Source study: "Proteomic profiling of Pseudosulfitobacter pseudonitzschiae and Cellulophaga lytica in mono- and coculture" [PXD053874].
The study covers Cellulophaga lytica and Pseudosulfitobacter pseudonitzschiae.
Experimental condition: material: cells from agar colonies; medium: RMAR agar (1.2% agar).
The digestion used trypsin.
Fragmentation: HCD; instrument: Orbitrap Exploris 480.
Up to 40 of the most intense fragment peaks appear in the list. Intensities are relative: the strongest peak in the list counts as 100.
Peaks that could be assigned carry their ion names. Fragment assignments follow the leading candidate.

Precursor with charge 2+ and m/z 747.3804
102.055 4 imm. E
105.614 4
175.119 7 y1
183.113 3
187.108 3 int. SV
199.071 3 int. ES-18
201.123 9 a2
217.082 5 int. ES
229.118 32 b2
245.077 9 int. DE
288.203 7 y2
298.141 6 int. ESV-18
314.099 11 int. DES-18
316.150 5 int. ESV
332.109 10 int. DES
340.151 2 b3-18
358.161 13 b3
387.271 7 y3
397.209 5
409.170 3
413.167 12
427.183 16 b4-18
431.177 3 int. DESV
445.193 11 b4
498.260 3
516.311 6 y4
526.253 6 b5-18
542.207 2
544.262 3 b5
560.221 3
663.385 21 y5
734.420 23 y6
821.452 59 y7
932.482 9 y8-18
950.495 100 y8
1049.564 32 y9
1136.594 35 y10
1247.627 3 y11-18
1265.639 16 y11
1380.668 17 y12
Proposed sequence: IDESVESAFEVLR [near certain, 99%]
Mods: none; Calculated mass: 1492.7409 Da; Backbone bonds with an ion: 12 of 12; Protein: Multifunctional fusion protein (secD, F0RGC4); Protein positions: 186-198; Organism: Cellulophaga lytica; Order taken from the database: none